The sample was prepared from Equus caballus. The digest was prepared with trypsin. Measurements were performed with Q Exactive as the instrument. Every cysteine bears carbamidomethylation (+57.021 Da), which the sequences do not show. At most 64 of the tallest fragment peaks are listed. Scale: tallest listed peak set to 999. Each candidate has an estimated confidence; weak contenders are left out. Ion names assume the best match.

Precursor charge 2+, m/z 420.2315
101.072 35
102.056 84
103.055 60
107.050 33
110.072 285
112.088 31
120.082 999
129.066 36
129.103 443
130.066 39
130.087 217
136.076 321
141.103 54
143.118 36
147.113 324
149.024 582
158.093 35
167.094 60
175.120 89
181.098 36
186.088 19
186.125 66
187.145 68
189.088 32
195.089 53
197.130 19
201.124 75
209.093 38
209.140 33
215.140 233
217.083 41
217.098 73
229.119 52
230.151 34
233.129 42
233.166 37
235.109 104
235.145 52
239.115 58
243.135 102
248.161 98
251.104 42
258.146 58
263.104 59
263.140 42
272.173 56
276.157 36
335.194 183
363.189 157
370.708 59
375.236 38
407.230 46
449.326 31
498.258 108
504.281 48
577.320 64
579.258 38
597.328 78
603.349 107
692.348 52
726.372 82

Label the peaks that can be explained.
147.113 = y1+ +K; 248.161 = y2+ +T; 335.194 = y3+ +S; 498.258 = y4+ +Y; 597.328 = y5+ +V; 726.372 = y6+ +E; 243.135 = b2+ +IE; 129.103 = y1-H2O+; 130.087 = y1-NH3+; 230.151 = y2-H2O+; 215.140 = a2+; 102.056 = imm(E); 136.076 = imm(Y)

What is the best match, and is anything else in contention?
IEVYSTK
Estimated probability: 0.99
Other candidates: nothing close

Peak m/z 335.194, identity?
Identity of m/z 335.194: y3+ - the last 3 residues (STK), charge 1+.

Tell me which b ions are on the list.
b2.

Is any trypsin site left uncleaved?
None were missed.